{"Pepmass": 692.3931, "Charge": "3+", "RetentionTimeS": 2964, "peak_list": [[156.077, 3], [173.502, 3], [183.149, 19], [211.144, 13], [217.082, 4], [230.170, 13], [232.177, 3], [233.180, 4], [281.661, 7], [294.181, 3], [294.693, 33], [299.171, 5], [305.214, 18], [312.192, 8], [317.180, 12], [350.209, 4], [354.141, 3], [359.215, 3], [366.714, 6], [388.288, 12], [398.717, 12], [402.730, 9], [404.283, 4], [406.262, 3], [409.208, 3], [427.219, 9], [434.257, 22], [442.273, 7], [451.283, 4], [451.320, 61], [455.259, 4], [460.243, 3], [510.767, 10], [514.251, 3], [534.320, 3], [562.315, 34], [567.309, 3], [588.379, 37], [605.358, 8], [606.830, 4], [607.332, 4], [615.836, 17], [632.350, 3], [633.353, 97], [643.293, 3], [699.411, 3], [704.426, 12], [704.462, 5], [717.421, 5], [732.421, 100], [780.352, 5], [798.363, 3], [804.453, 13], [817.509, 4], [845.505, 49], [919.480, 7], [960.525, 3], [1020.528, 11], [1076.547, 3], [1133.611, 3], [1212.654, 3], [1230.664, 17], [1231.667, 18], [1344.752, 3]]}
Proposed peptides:
#1 [TMTpro]-EQAVIPLTDSEHK[TMTpro] [99%]
Modifications: a TMTpro tag on the N-terminus and a TMTpro tag on K13
Molecular formula: C79[13C]14H153N19[15N]4O29
Calculated mass: 2074.1556 Da
Precursor mass error: +0.9 ppm
Ions assigned: 451.320: y1 | 588.379: y2 | 294.693: y2^2+ | 717.421: y3 | 359.215: y3^2+ | 804.453: y4 | 402.730: y4^2+ | 919.480: y5 | 460.243: y5^2+ | 1020.528: y6 | 510.767: y6^2+ | 1133.611: y7 | 567.309: y7^2+ | 1230.664: y8 | 615.836: y8^2+ | 434.257: b1 | 562.315: b2 | 633.353: b3 | 732.421: b4 | 845.505: b5 | 699.411: y3-H2O | 350.209: y3-H2O^2+ | 1212.654: y8-H2O | 606.830: y8-H2O^2+ | 406.262: a1 | 534.320: a2 | 605.358: a3 | 704.426: a4 | 817.509: a5 | 183.149: int(IP-CO) | 211.144: int(IP) | 217.082: int(TD) | 294.181: int(PLT-H2O) | 299.171: int(QAV) | 312.192: int(PLT) | 354.141: int(SEH) | 427.219: int(PLTD) | 514.251: int(PLTDS) | 643.293: int(PLTDSE) | 305.214: tag ion | 607.332: y8-H2O^2+ isotope | 1231.667: y8 isotope

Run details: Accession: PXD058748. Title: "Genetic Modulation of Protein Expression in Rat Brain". Species of origin: Rattus norvegicus. Digestion enzyme: trypsin. Run on Orbitrap Fusion, fragmented with HCD.